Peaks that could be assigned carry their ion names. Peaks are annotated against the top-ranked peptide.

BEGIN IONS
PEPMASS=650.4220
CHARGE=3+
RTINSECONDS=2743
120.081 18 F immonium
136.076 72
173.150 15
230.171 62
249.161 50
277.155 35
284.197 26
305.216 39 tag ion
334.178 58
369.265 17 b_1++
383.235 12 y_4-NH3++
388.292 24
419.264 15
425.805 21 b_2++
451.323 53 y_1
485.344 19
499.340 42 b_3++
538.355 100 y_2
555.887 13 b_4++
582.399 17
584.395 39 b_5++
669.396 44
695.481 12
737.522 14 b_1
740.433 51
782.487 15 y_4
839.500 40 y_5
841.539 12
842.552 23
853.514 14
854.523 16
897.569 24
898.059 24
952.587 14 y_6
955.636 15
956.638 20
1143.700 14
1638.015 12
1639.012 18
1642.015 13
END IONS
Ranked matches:
- [TMTpro]-K[TMTpro]LFIGMISK[TMTpro] (0.98)
Formula: C73[13C]21H160N14[15N]6O20S
Calculated monoisotopic mass: 1948.2365 Da
Matched intensity: 38%
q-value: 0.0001
Protein match: CUGBP Elav-like family member 1 (Celf1, P28659)
Residues: 109-117
Species: Mus musculus
Neutral mass: 1948.244 Da
Residues the ladder does not order: M6-I7

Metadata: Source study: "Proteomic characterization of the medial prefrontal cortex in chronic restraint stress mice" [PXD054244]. Sample: Mus musculus. The sample: material: medial prefrontal cortex. Enzyme used for proteolysis: trypsin. Tandem mass spectra were obtained on Orbitrap Fusion Lumos.